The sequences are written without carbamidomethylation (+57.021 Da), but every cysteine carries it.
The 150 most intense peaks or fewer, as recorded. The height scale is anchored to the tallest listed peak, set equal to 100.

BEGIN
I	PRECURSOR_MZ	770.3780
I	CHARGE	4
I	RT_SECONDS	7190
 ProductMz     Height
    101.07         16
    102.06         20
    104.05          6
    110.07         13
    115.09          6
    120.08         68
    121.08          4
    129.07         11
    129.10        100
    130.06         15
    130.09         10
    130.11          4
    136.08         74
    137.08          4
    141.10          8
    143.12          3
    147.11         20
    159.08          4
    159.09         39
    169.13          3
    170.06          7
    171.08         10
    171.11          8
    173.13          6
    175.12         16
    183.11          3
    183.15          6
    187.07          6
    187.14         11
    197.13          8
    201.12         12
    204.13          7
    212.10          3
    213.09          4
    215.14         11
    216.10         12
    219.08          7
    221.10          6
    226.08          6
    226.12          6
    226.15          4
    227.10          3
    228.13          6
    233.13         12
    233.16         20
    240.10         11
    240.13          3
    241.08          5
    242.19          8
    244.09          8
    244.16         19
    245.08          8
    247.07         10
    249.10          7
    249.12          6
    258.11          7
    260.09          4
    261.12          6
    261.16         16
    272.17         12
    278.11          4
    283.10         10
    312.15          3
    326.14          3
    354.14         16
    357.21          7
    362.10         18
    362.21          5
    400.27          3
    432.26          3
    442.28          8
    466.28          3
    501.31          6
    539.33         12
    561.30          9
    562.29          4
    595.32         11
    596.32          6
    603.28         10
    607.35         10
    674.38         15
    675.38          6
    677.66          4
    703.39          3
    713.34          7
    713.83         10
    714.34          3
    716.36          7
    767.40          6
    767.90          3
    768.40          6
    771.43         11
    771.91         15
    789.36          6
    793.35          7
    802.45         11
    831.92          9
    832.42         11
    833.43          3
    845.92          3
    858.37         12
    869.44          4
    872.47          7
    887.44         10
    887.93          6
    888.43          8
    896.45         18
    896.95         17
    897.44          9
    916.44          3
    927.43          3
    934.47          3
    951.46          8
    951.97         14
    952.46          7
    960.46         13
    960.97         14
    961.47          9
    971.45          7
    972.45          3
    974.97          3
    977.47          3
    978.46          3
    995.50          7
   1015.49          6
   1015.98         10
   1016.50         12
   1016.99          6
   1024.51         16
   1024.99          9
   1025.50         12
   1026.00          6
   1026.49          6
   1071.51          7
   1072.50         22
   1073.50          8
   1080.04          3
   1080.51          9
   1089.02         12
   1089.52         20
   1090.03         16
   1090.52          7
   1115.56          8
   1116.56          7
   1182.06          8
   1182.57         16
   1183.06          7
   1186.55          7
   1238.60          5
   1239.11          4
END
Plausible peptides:
- IKDMDLWEQQEEERITTMQLEREK (0.99)
Modified residues: none; Chemical formula: C130H212N36O46S2; Error: +1.0 ppm; Matched intensity: 40%; Source protein: Eukaryotic translation initiation factor 3 subunit A (EIF3A, Q14152); Location: 719-742; Protein's organism: Homo sapiens; Neutral mass: 3077.483 Da; Order taken from the database: I1-K2, M4-D5, E13-Q19, R22-E23
Peak identities: {"129.10": "y_1-H2O", "159.09": "imm(W)", "102.06": "imm(E)", "1089.52": "y_17++ M+1", "147.11": "y_1", "362.10": "internal-DMD", "896.45": "y_14++", "896.95": "y_14++ M+1", "1182.57": "y_18++ M+1", "1090.03": "y_17++ M+2", "101.07": "imm(Q)", "1024.51": "y_16++", "674.38": "y_5", "960.97": "y_15++ M+1", "951.97": "y_15-NH3++", "960.46": "y_15++", "1016.50": "y_8-H2O", "1089.02": "y_17++", "832.42": "y_13++ M+1", "603.28": "b_5", "130.09": "y_1-NH3", "1015.98": "y_16-NH3++", "887.44": "y_14-H2O++", "1080.51": "y_17-NH3++", "961.47": "y_15++ M+2", "831.92": "y_13++", "561.30": "y_4", "242.19": "b_2", "951.46": "y_15-H2O++", "888.43": "y_14-NH3++ M+1", "1182.06": "y_18++", "1183.06": "y_18++ M+2", "1090.52": "y_17++ M+3", "357.21": "b_3", "716.36": "b_6", "887.93": "y_14-NH3++", "675.38": "y_5 M+1", "768.40": "y_12++ M+2", "767.40": "y_12++", "1015.49": "y_16-H2O++", "104.05": "imm(M)", "1238.60": "y_19++", "130.11": "y_1-H2O M+1", "1239.11": "y_19++ M+1", "767.90": "y_12++ M+1", "432.26": "y_3", "1080.04": "y_17-H2O++", "916.44": "y_7-NH3"}

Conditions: The sample originates from Homo sapiens. Recorded for this sample: strain: ZR-75-1; material: cultured breast cancer cells; health: breast carcinoma cell line; method: label-free LC-MS/MS, Q Exactive. Peptides were generated by digestion with trypsin. Fragmentation method: HCD.